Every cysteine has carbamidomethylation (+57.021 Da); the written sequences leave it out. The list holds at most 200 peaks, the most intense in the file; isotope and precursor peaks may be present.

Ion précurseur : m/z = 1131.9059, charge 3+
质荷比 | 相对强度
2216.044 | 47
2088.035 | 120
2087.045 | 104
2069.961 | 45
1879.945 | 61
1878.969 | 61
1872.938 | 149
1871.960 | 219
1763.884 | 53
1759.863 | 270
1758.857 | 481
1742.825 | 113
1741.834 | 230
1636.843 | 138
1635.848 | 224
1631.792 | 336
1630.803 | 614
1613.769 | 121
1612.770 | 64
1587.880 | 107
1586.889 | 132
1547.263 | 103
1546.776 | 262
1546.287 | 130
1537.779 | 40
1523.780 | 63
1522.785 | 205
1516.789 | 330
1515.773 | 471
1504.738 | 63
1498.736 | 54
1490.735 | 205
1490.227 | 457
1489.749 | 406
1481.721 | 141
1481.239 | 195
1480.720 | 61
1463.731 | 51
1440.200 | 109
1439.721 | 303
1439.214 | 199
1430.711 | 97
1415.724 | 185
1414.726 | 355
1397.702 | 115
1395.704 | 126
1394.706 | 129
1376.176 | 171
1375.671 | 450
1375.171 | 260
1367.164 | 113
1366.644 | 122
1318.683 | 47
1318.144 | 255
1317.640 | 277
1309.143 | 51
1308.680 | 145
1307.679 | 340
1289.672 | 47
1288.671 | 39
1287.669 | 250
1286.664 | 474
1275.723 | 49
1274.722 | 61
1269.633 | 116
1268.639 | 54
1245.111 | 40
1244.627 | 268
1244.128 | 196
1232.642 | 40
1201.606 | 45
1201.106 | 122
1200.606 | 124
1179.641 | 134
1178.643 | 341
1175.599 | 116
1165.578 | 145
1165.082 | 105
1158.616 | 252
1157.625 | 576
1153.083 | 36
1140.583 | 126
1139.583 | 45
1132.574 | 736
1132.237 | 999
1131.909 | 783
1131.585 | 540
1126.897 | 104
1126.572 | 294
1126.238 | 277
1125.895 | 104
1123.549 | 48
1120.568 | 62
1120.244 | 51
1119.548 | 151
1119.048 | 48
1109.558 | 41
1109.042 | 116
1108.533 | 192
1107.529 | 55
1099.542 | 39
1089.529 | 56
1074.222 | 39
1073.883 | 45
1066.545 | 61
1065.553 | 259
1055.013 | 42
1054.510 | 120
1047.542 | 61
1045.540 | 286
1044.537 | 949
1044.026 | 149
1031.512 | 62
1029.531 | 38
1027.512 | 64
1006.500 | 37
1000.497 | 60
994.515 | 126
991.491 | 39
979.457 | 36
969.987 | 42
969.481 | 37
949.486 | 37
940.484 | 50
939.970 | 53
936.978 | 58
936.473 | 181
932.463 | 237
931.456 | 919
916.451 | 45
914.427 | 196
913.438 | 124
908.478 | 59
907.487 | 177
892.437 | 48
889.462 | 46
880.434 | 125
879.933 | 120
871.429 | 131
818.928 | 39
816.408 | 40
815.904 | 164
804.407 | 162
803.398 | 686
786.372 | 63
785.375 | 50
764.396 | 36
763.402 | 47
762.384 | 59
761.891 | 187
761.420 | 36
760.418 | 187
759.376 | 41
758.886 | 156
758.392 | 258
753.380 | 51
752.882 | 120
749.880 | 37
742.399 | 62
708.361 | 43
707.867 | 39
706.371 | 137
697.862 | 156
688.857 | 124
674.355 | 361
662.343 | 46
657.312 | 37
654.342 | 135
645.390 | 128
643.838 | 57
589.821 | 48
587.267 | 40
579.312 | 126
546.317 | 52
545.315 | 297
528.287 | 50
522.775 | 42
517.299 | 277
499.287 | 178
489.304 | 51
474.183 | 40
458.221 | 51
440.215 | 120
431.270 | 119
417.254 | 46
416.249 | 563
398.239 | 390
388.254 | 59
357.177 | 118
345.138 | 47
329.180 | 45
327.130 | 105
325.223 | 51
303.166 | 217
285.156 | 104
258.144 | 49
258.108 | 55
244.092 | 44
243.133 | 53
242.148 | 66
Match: SSKLTKDFSALESQLQDTQELLQEENRQK (confidence 99%)
Mods: none | Formula: C143H237N41O54 | Monoisotopic mass: 3392.7060 Da | Explained intensity: 84% | Backbone bonds with an ion: 25 of 28 | Protein match: Myosin-9 (MYH9, P35579) | Organism: Homo sapiens | Precursor neutral mass: 3392.696 Da
Assignments:
242.148 → internal-QL
243.133 → internal-LE
244.092 → internal-QD
258.108 → internal-QE
258.144 → y2-NH3
285.156 → b3-H2O
303.166 → b3
327.130 → internal-ESQ-H2O
329.180 → internal-SQL
345.138 → internal-ESQ
357.177 → internal-LQD
388.254 → a4
398.239 → b4-H2O
416.249 → b4
417.254 → b4 iso1
431.270 → y3
458.221 → internal-LESQ
474.183 → internal-DTQE
489.304 → a5
499.287 → b5-H2O
517.299 → b5
522.775 → y8²⁺
528.287 → y4-NH3
545.315 → y4
546.317 → y4 iso1
579.312 → y9²⁺
589.821 → b11²⁺
643.838 → y10²⁺
645.390 → b6
654.342 → b12²⁺
674.355 → y5
688.857 → b13-H2O²⁺
697.862 → b13²⁺
707.867 → y11²⁺
742.399 → b7-H2O
749.880 → y12-NH3²⁺
752.882 → b14-H2O²⁺
753.380 → b14-H2O²⁺ iso1
758.392 → y12²⁺
760.418 → b7
761.420 → b7 iso1
761.891 → b14²⁺
785.375 → y6-H2O
786.372 → y6-NH3
803.398 → y6
804.407 → y6 iso1
815.904 → y13²⁺
816.408 → y13²⁺ iso1
871.429 → y14-NH3²⁺
879.933 → y14²⁺
880.434 → y14²⁺ iso1
889.462 → b8-H2O
907.487 → b8
913.438 → y7-H2O
914.427 → y7-NH3
931.456 → y7
932.463 → y7 iso1
936.473 → y15²⁺
936.978 → y15²⁺ iso1
939.970 → b17²⁺
991.491 → y16-H2O²⁺
994.515 → b9
1000.497 → y16²⁺
1027.512 → y8-NH3
1044.026 → y17²⁺
1044.537 → y8
1045.540 → y8 iso1
1047.542 → b10-H2O
1054.510 → b19²⁺
1055.013 → b19²⁺ iso1
1065.553 → b10
1073.883 → y27³⁺
1074.222 → y27³⁺ iso1
1099.542 → y18-H2O²⁺
1108.533 → y18²⁺
1109.042 → y18²⁺ iso1
1119.048 → b20²⁺
1125.895 → precursor-H2O³⁺
1126.238 → precursor-NH3³⁺
1126.572 → precursor-NH3³⁺ iso1
1126.897 → precursor-NH3³⁺ iso2
1131.909 → precursor³⁺
1132.237 → precursor³⁺ iso1
1132.574 → precursor³⁺ iso2
1140.583 → y9-NH3
1157.625 → y9
1165.082 → y19²⁺
1165.578 → y19²⁺ iso1
1175.599 → b21²⁺
1178.643 → b11
1179.641 → b11 iso1
1200.606 → y20²⁺
1201.106 → y20²⁺ iso1
1201.606 → y20²⁺ iso2
1244.128 → y21²⁺
1244.627 → y21²⁺ iso1
1268.639 → y10-H2O
1269.633 → y10-NH3
1286.664 → y10
1287.669 → y10 iso1
1288.671 → y10 iso2
1289.672 → b12-H2O
1307.679 → b12
1308.680 → b12 iso1
1309.143 → y22-NH3²⁺
1317.640 → y22²⁺
1318.144 → y22²⁺ iso1
1366.644 → y23-NH3²⁺
1375.171 → y23²⁺
1375.671 → y23²⁺ iso1
1376.176 → y23²⁺ iso2
1394.706 → b13
1395.704 → b13 iso1
1397.702 → y11-NH3
1414.726 → y11
1415.724 → y11 iso1
1430.711 → y24-NH3²⁺
1439.214 → y24²⁺
1439.721 → y24²⁺ iso1
1480.720 → y25-H2O²⁺
1481.239 → y25-NH3²⁺
1489.749 → y25²⁺
1498.736 → y12-NH3
1504.738 → b14-H2O
1515.773 → y12
1516.789 → y12 iso1
1522.785 → b14
1523.780 → b14 iso1
1537.779 → y26-NH3²⁺
1546.287 → y26²⁺
1546.776 → y26²⁺ iso1
1612.770 → y13-H2O
1613.769 → y13-NH3
1630.803 → y13
1635.848 → b15
1636.843 → b15 iso1
1741.834 → y14-NH3
1742.825 → y14-NH3 iso1
1758.857 → y14
1759.863 → y14 iso1
1763.884 → b16
1871.960 → y15
1878.969 → b17
2087.045 → y17
2088.035 → y17 iso1
2216.044 → y18

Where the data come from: The specimen is from Homo sapiens. Conditions of this sample: clinical group: rheumatoid arthritis; material: CD14+ monocytes; method: LC-MS/MS Q Exactive. Protease: trypsin. Precursors were fragmented using HCD.